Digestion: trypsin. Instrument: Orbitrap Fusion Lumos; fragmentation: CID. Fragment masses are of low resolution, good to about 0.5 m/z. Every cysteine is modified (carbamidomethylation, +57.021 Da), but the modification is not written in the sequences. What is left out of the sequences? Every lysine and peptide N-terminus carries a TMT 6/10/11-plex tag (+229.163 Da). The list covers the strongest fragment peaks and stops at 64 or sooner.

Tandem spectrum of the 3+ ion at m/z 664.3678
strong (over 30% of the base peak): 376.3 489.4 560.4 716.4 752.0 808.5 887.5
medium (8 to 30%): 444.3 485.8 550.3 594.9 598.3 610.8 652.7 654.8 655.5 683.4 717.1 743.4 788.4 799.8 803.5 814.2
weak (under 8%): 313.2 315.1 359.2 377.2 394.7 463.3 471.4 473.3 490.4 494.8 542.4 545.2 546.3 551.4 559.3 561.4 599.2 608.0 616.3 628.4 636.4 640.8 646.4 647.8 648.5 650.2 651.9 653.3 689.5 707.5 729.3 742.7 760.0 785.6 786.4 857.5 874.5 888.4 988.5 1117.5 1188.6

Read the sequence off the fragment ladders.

In neutral form, the 3+ precursor at m/z 664.3678 has a mass of 1990.082 Da.

Beginning at water plus a proton (19.018), read the y ions from the C-terminus:
y1 376.3: +357.3 = K(+229.16)
y2 489.4: +113.1 = L/I
y3 560.4: +71.0 = A
y4 689.5: +129.1 = E
y5 803.5: +114.0 = N
y6 874.5: +71.0 = A
Last y ion to MH+: 1116.6 = a gap (residues unknown)

Stepping through the b ions from the N-terminus, beginning from a proton (1.007):
b1 359.2: +358.2 = E with the terminal +229.16
b 788.4: +429.2 = a gap (residues unknown)
b 887.5: +99.1 = V
b 988.5: +101.0 = T
b 1117.5: +129.0 = E
b 1188.6: +71.1 = A

Reading, N- to C-terminus: E<429.2>VTEANEALK (unresolved stretches are given as masses). Leu and Ile weigh the same, so both are written L.

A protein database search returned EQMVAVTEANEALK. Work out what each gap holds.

QMVA weighs 429.205, for the gap of 429.2.
Peptide mass: 1990.081 Da (calculated).

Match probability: 0.99
Marked peaks: 359.2 is b1+; 376.3 is y1+; 377.2 is y1+ isotope; 444.3 is b6++; 471.4 is y2-H2O+; 485.8 is b7-H2O++; 489.4 is y2+; 490.4 is y2+ isotope; 494.8 is b7++; 542.4 is y3-H2O+; 550.3 is b8-H2O++; 559.3 is b8++; 560.4 is y3+; 561.4 is y3+ isotope; 594.9 is b9++; 651.9 is b10++; 689.5 is y4+; 716.4 is b11++; 752.0 is b12++; 786.4 is y5-NH3+; 788.4 is b5+; 803.5 is y5+; 808.5 is b13++; 857.5 is y6-NH3+; 874.5 is y6+; 887.5 is b6+; 888.4 is b6+ isotope; 988.5 is b7+; 1117.5 is b8+; 1188.6 is b9+